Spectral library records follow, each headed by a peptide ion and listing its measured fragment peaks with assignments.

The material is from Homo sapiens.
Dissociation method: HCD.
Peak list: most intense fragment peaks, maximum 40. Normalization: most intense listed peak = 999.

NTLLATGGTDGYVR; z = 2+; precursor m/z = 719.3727
136.0764 22 <imm. Y>
159.0659 27
175.1194 34 <y1>
188.1038 39 <a2>
198.0880 39 <b2-H2O>
199.1816 25 <int. LL-CO>
213.9941 29
216.0990 237 <b2>
219.1024 24
227.1762 31 <int. LL>
232.0042 21
241.0044 87
256.9991 37
266.9959 65
283.0263 999
283.1766 29
301.1886 75 <a3>
311.1726 133 <b3-H2O>
329.1837 233 <b3>
403.7993 30
442.2652 58 <b4>
459.1432 23
464.9632 25
494.2764 156 <y4>
495.9404 22
678.9312 23
727.7947 21
767.3708 105 <y7>
805.1241 24
824.3940 254 <y8>
907.4287 28 <y9-H2O>
925.4377 371 <y9>
978.4729 77 <y10-H2O>
988.2075 21
996.4769 456 <y10>
1015.3103 24
1058.2688 21
1109.5658 272 <y11>
1222.6470 36 <y12>
1223.6652 32
Posterior probability: 0.99

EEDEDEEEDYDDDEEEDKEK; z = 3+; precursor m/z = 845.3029
213.0881 298
217.0841 131 <int. ED-CO>
231.0991 413 <a2>
241.0838 746 <b2-H2O>
245.0785 999 <int. ED>
259.0935 335 <b2>
338.0993 142
342.0953 135 <int. DED-H2O>
356.1104 729 <b3-H2O>
360.1064 155 <int. DED>
374.1228 309 <b3>
404.2523 168 <y3>
467.1428 124
485.1546 158 <b4-H2O>
519.2787 108 <y4>
584.2825 159
600.1779 122 <b5-H2O>
626.2538 125 <y10^2+>
707.7808 349 <y11^2+>
765.2940 134 <y12^2+>
765.7990 357
777.3718 114 <y6>
817.4206 284
820.8118 140 <y13-H2O^2+>
829.8154 450 <y13^2+>
885.3336 123 <y14-H2O^2+>
885.8423 154 <y14-H2O^2+ M+1>
894.3365 424 <y14^2+>
950.3537 280 <y15-NH3^2+>
958.8612 426 <y15^2+>
1016.3868 536
1016.8678 604
1017.3552 269
1021.4412 128 <y8>
1072.4075 250
1081.4031 335
1136.4614 145 <y9>
1137.4885 148
1138.4186 471 <y18^2+>
1251.4890 421 <y10>
Posterior probability: 0.99

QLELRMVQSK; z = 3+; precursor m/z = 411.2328
129.1025 323 <y1-H2O>
130.0868 104 <y1-NH3>
141.0660 64
147.1130 181 <y1>
175.1193 246
189.0695 240
196.1449 109
197.1287 656
216.1343 99 <y2-H2O>
221.1286 251
225.1237 105 <b2-NH3>
234.1447 338 <y2>
249.1239 74
295.0119 999
302.1536 84
305.9917 542
327.0785 205
337.0224 244
344.1949 82 <y3-H2O>
345.1758 77 <y3-NH3>
361.1822 68
369.1254 215
374.7097 99 <y6^2+>
405.2300 619 <p-H2O^3+>
421.1851 336
426.7408 70 <b7-H2O^2+>
431.2536 468 <y7^2+>
460.2534 72
486.7673 268 <y8-H2O^2+>
490.7702 230 <b8-H2O^2+>
495.7744 568 <y8^2+>
520.2538 468
552.3146 177 <y9^2+>
573.3389 259
607.8283 113
623.3529 73 <b5-NH3>
633.3397 73
637.6281 68
690.3600 611
753.4176 66
Posterior probability: 0.99

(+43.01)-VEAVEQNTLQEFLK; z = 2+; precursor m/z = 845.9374
143.0815 262 <b1>
147.1125 91 <y1>
175.1181 78
201.1223 85 <int. VE-CO>
228.1332 72
229.1176 116 <int. VE>
258.1092 88 <int. EQ>
267.1391 90
272.1235 589 <b2>
283.1437 200
343.1599 999 <b3>
442.2292 132 <b4>
456.1729 86
536.3029 79 <y4>
559.4838 360
664.3652 113 <y5>
777.4445 79 <y6>
799.8071 98
878.4876 98 <y7>
902.4424 118
904.4549 73
943.3845 82
944.4944 113
976.5247 90
991.4499 87
992.5438 277 <y8>
993.8925 79
1025.5057 88
1103.5610 75 <y9-NH3>
1104.5857 89
1114.5980 112
1120.5901 275 <y9>
1231.6456 87 <y10-H2O>
1232.6174 209 <y10-NH3>
1249.6454 596 <y10>
1328.1453 74
1348.7141 265 <y11>
1419.7147 88
1573.5831 74
1574.0364 92
Posterior probability: 0.99